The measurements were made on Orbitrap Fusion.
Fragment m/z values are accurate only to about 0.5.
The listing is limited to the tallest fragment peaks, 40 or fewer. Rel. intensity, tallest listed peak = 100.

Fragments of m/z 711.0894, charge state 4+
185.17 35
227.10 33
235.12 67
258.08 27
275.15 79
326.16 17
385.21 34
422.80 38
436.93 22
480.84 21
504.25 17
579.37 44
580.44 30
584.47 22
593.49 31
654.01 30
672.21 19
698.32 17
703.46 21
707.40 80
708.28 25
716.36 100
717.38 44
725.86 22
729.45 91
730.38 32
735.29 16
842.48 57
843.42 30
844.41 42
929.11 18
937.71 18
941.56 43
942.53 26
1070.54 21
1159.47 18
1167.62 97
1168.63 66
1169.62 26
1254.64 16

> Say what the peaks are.
185.17	y1
258.08	b2-NH3
275.15	b2
385.21	y3
504.25	b4
584.47	y10 2+
698.32	b6-H2O
716.36	b6
717.38	b6 isotope
725.86	b12 2+
729.45	y6
730.38	y6 isotope
842.48	y7
843.42	y7 isotope
937.71	y16-H2O 2+
941.56	y8
942.53	y8 isotope
1070.54	y9
1167.62	y10
1168.63	y10 isotope
1254.64	y11

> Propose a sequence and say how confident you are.
#1 HHQTPDPHQEENHSPEVIGTWSLR(+10.01) 99%

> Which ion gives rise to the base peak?
The identity of the m/z 716.36 peak is b6: the first 6 residues (HHQTPD), charge 1+.